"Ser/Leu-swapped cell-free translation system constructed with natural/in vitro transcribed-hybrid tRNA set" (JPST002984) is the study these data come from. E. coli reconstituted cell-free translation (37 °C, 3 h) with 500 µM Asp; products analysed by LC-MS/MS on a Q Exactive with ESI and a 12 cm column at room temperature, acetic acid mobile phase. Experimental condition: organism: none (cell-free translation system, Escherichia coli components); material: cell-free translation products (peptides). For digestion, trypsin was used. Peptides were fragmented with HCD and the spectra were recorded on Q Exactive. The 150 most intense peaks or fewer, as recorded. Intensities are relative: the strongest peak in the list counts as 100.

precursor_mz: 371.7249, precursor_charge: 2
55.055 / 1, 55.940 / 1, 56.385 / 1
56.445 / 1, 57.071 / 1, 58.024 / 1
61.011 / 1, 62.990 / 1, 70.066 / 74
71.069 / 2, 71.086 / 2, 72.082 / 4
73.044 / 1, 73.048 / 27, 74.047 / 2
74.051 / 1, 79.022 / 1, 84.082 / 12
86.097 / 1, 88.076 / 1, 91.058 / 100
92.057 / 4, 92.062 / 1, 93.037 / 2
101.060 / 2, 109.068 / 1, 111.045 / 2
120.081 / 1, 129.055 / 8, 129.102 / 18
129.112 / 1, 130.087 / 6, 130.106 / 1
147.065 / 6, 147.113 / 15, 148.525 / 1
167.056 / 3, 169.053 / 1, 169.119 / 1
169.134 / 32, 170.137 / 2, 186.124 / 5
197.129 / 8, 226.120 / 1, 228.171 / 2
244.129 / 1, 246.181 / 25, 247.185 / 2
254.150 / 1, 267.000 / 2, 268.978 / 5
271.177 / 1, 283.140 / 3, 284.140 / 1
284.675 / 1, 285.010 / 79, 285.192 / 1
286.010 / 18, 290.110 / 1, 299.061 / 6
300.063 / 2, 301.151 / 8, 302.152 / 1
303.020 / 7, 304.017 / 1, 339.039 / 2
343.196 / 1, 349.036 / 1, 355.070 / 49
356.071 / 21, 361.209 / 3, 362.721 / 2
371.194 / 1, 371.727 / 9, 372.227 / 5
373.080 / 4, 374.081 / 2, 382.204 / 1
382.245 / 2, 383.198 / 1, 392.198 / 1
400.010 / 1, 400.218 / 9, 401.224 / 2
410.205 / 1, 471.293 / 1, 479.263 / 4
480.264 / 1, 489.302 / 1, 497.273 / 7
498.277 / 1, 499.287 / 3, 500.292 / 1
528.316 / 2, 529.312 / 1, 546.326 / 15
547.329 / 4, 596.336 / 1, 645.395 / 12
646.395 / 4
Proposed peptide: PVGKDVK [98%]
Elemental formula: C33H59N9O10
Theoretical neutral mass: 741.4385 Da
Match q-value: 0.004
Neutral mass: 741.435 Da
Residues whose order the peaks leave open: none
Fragment matches: 70.066 P immonium; 169.134 a2+; 246.181 y2+; 129.102 y1-H2O+; 147.113 y1+; 546.326 y5+; 645.395 y6+; 84.082 K-NH3 immonium; 371.727 precursor++; 400.218 internal-VGKD; 301.151 internal-GKD; 197.129 b2+; 497.273 b5+; 130.087 y1-NH3+; 372.227 precursor++ isotope; 479.263 b5-H2O+; 646.395 y6+ isotope; 72.082 V immonium; 547.329 y5+ isotope; 361.209 y3+; 71.069 P immonium isotope; 228.171 y2-H2O+; 170.137 a2+ isotope; 247.185 y2+ isotope; 382.245 b4+; 528.316 y5-H2O+; 401.224 internal-VGKD isotope; 362.721 precursor-H2O++; 471.293 y4-H2O+; 498.277 b5+ isotope; 480.264 b5-H2O+ isotope; 343.196 y3-H2O+; 489.302 y4+; 254.150 b3+; 596.336 b6+; 302.152 internal-GKD isotope; 285.192 internal-VGK; 130.106 y1-H2O+ isotope